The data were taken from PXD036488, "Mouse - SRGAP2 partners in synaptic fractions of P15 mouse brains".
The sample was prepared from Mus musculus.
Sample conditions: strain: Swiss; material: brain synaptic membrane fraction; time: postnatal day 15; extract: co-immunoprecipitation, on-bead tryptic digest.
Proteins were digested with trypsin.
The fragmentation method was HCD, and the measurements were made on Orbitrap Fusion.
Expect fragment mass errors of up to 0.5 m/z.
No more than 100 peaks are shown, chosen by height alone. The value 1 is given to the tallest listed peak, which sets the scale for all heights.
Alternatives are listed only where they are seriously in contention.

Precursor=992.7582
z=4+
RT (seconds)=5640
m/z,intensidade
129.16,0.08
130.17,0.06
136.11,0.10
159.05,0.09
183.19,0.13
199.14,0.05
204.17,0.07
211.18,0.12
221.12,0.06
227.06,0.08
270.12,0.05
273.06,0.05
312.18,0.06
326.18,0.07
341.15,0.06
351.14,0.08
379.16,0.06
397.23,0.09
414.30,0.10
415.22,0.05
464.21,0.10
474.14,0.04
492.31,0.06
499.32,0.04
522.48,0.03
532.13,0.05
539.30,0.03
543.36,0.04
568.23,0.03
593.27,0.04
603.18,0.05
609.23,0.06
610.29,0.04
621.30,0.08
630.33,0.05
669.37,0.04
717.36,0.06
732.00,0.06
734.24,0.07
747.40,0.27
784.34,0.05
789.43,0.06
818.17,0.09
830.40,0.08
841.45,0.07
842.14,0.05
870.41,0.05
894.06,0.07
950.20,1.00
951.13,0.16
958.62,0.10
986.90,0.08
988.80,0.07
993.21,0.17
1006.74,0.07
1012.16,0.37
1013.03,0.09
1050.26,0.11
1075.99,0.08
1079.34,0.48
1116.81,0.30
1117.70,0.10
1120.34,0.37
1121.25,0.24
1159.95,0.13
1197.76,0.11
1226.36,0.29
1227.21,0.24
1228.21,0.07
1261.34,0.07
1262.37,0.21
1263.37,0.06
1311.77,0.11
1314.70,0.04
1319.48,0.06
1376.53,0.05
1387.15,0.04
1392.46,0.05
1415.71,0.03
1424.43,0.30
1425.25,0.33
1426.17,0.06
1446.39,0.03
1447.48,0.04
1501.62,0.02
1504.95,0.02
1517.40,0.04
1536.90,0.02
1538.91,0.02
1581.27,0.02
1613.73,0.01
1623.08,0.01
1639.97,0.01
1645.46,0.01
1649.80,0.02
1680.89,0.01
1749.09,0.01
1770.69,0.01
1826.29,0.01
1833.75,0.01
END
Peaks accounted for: 204.17 -> y2 +GK, 414.30 -> y4 +PL, 830.40 -> y7 +EWT, 958.62 -> y8 +K, 1120.34 -> y20²⁺, 747.40 -> y20³⁺, 1226.36 -> y22²⁺ +PD, 818.17 -> y22³⁺, 1424.43 -> y26²⁺, 950.20 -> y26³⁺, 1517.40 -> y27²⁺ +W, 1012.16 -> y27³⁺, 1050.26 -> y28³⁺ +N, 1079.34 -> y29³⁺ +S, 1159.95 -> y31³⁺ +EL, 1197.76 -> y32³⁺ +L, 379.16 -> b4, 492.31 -> b5 +L, 621.30 -> b6 +E, 734.24 -> b7 +L, 129.16 -> y1-H2O, 397.23 -> y4-NH3, 464.21 -> a5, 351.14 -> a4 or y6²⁺, 1116.81 -> y10 or y30³⁺, 136.11 -> imm Y
Candidates, best first:
  ASGYLELSNWPEVAPDPSVRNVEVIESAKEWTPLGK [near certain]
Elemental formula: C179H275N45O57; Monoisotopic mass: 3967.0003 Da; Mass error: +0.8 ppm; Explained intensity: 51%; Bonds covered: 13 of 35; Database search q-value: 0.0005; From protein: AP-3 complex subunit beta-1 (Ap3b1, Q9Z1T1); Protein's organism: Mus musculus; Measured neutral mass: 3967.004 Da; Residues whose order the peaks leave open: A1-Y4, P11-A14, P15-D16, P17-A28, E30-T32, P33-L34, G35-K36